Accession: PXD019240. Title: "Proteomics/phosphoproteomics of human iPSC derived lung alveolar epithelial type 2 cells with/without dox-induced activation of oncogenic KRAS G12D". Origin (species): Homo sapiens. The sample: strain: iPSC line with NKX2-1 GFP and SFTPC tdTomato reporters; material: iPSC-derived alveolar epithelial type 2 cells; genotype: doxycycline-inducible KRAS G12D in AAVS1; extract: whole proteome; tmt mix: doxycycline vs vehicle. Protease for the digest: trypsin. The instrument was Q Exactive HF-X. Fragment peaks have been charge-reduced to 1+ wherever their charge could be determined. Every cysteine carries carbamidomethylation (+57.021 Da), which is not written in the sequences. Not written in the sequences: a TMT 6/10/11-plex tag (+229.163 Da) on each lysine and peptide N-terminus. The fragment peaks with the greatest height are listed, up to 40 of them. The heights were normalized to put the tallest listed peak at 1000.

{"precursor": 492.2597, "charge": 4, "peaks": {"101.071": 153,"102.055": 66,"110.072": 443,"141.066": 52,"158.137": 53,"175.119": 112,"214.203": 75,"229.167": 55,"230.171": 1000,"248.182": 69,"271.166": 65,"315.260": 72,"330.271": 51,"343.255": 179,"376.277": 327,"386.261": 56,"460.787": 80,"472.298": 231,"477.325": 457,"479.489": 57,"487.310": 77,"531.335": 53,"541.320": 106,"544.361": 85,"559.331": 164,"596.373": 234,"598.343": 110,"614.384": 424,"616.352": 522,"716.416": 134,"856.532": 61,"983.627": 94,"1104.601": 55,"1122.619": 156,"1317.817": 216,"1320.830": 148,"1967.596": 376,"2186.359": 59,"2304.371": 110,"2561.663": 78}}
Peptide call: LESGM(ox)QNM(ox)SIHTK (confidence 0.99)
PTMs: oxidation on M5 and oxidation on M8; Molecular formula: C76[13C]8H142N20[15N]2O27S2; Precursor error: +1.6 ppm; Bond coverage: 7 of 12; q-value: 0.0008; Protein: Keratin, type II cytoskeletal 8 (KRT8, P05787); Organism: Homo sapiens
Interpreted peaks: Q immonium at 101.07 | E immonium at 102.06 | H immonium at 110.07 | intact tag at 230.17 | a1+ at 315.26 | b1+ at 343.26 | y1+ at 376.28 | b2+ at 472.30 | y2+ at 477.33 | a3+ at 531.34 | b3-H2O+ at 541.32 | b3+ at 559.33 | y3-H2O+ at 596.37 | b4-H2O+ at 598.34 | y3+ at 614.38 | b4+ at 616.35